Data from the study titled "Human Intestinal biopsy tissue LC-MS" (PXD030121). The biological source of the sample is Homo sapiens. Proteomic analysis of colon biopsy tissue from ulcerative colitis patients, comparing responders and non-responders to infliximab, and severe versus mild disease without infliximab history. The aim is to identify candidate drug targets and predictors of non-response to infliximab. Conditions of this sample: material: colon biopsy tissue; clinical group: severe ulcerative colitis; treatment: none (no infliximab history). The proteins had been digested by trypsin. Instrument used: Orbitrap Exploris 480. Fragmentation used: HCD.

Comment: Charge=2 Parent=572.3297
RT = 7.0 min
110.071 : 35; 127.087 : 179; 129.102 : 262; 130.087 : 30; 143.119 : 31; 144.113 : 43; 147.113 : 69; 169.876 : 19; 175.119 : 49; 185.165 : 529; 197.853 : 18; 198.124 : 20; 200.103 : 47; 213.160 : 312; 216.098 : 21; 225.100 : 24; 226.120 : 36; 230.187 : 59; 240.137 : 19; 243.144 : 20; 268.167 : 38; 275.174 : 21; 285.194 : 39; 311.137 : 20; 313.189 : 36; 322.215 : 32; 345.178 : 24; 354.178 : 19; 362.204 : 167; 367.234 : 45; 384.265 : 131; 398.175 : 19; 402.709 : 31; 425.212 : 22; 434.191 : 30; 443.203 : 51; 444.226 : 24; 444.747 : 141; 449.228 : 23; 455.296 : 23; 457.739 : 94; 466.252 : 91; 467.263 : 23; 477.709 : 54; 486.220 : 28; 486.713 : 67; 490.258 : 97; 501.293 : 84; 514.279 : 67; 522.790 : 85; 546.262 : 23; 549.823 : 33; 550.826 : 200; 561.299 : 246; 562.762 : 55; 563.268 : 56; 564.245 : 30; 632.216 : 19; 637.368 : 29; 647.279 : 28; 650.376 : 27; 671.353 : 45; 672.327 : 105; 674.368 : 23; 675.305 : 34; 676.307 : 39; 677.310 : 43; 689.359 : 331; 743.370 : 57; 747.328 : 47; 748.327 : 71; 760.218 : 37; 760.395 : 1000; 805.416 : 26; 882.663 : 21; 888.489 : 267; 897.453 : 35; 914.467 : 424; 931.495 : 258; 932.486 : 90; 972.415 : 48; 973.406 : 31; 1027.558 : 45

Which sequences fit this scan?
VLK(carb)AQAQSQK
Match confidence: 90%

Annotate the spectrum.
147.113 [y1], 275.174 [y2], 362.204 [y3], 490.258 [y4], 561.299 [y5], 689.359 [y6], 760.395 [y7], 931.495 [y8], 466.252 [y8²⁺], 522.790 [y9²⁺], 213.160 [b2], 384.265 [b3], 455.296 [b4], 129.102 [y1-H2O], 130.087 [y1-NH3], 671.353 [y6-H2O], 672.327 [y6-NH3], 743.370 [y7-NH3], 914.467 [y8-NH3], 457.739 [y8-NH3²⁺], 1027.558 [y9-NH3], 514.279 [y9-NH3²⁺], 367.234 [b3-NH3], 637.368 [b6-NH3], 185.165 [a2], 200.103 [internal AQ], 216.098 [internal QS], 243.144 [internal K(carb)A], 285.194 [internal LK(carb)]

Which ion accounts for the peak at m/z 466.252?
m/z 466.252 is due to y8²⁺, that is, the last 8 residues (KAQAQSQK), charge 2+.

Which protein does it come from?
Large ribosomal subunit protein eL34 (RPL34, P49207), residues 106 to 115.

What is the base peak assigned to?
The identity of the m/z 760.395 peak is y7: the last 7 residues (AQAQSQK), charge 1+.

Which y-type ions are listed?
y1, y2, y3, y4, y5, y6, y7, y8 and y9.